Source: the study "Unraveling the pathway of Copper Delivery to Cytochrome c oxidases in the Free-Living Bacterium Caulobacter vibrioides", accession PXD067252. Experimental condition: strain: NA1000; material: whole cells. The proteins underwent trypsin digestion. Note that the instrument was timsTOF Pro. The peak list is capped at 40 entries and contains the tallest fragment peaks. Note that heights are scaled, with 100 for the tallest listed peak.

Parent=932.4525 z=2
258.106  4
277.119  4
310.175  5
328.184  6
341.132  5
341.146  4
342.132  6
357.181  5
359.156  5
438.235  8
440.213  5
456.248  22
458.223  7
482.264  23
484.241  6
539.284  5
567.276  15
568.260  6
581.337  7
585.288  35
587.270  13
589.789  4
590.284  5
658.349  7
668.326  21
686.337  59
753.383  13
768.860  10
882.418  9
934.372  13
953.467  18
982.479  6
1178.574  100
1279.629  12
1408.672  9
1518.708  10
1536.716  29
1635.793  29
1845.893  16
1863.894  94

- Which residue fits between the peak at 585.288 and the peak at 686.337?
  The gap amounts to 101.049; the matching residue is threonine (T) at residue mass 101.048.

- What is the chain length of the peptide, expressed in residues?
  17 residues long.

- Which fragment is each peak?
  482.264 = y4; 581.337 = y5; 753.383 = y7; 882.418 = y8; 953.467 = y9; 1178.574 = y11; 589.789 = y11^2; 1279.629 = y12; 1408.672 = y13; 1536.716 = y14; 768.860 = y14^2; 1635.793 = y15; 328.184 = b3; 456.248 = b4; 585.288 = b5; 686.337 = b6; 982.479 = b9; 1518.708 = y14-H2O; 310.175 = b3-H2O; 438.235 = b4-H2O; 567.276 = b5-H2O; 568.260 = b5-NH3; 668.326 = b6-H2O; 1863.894 = parent; 341.146 = QET-H2O internal; 357.181 = VQE internal; 359.156 = QET internal; 458.223 = VQET internal

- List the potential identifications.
  EVVQETPQAEDGVTYAK
P(correct): 99%